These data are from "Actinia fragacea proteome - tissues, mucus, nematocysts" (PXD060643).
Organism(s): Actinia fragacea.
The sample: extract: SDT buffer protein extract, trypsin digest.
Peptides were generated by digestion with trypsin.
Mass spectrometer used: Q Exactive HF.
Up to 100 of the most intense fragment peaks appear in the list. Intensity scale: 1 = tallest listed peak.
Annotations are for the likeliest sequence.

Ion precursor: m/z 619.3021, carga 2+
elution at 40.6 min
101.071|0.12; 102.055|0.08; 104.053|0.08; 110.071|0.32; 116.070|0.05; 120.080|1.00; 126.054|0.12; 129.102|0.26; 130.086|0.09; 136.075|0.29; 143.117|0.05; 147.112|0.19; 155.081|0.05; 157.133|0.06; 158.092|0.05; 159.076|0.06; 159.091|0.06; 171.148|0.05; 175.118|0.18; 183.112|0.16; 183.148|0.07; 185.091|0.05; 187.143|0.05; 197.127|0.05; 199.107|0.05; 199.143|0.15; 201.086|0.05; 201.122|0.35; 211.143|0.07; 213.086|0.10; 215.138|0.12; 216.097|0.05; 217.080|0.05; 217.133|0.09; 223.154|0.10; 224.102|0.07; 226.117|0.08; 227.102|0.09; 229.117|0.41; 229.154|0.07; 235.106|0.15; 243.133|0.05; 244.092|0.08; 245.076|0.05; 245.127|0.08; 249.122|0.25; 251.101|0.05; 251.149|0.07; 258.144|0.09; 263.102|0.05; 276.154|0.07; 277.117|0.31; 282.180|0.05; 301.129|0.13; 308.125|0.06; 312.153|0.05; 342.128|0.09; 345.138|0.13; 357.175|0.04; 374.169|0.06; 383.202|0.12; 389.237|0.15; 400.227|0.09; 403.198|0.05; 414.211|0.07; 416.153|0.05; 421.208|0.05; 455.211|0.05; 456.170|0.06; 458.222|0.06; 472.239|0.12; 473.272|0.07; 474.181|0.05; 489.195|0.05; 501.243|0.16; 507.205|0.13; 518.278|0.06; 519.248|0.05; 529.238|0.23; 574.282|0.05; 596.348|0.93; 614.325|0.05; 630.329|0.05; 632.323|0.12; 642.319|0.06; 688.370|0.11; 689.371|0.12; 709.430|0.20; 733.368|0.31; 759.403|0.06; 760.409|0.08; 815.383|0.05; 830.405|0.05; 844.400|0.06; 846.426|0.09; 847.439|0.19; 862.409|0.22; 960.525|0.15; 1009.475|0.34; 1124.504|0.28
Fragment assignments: 102.055 Imm-E, 120.080 Imm-F, 129.102 y1-H2O, 130.086 y1-NH3, 147.112 y1, 201.122 a2, 229.117 b2, 258.144 y2-H2O, 276.154 y2, 345.138 int ETN, 357.175 int NEL, 389.237 y3, 458.222 int TNEL, 474.181 int ETNE, 518.278 y4, 632.323 y5, 733.368 y6, 844.400 y7-H2O, 862.409 y7, 1009.475 y8, 1124.504 y9
Candidate peptides:
#1 IDFETNELEK (confidence 99%)
Molecular formula: C54H84N12O21; Monoisotopic mass: 1236.5874 Da; Matched intensity: 35%; Backbone bonds with an ion: 9 of 9; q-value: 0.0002; Source protein: Structural maintenance of chromosomes protein (LOC116286877, A0A6P8H0W8)